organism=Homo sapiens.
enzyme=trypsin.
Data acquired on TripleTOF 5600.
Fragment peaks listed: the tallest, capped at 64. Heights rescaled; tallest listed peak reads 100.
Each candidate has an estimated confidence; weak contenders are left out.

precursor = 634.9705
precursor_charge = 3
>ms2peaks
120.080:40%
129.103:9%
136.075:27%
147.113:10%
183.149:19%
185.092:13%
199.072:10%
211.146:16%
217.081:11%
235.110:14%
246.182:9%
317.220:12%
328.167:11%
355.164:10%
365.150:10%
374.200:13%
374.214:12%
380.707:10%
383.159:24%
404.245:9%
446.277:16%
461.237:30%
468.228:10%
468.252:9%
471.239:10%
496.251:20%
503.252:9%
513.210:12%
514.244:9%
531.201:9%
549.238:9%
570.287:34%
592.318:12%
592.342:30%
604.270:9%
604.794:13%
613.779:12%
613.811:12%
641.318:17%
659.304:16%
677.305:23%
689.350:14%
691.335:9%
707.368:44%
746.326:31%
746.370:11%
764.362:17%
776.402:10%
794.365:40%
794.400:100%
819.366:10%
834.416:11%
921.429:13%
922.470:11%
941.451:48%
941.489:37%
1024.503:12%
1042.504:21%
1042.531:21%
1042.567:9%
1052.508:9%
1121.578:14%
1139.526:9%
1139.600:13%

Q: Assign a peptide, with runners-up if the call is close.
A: ESSPLYSPTFSDSTSAVK
Confidence: 99%

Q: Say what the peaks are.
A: 147.113 = y1, 246.182 = y2, 317.220 = y3, 404.245 = y4, 707.368 = y7, 794.400 = y8, 941.451 = y9, 471.239 = y9 2+, 1042.504 = y10, 570.287 = y11 2+, 217.081 = b2, 514.244 = b5, 677.305 = b6, 129.103 = y1-H2O, 689.350 = y7-H2O, 1024.503 = y10-H2O, 604.794 = y12-H2O 2+, 199.072 = b2-H2O, 383.159 = b4-H2O, 659.304 = b6-H2O, 746.326 = b7-H2O, 185.092 = internal-SP, 235.110 = internal-FS, 461.237 = internal-SPLY, 120.080 = imm. F, 136.075 = imm. Y

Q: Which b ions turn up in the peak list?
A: b2, b5 and b6.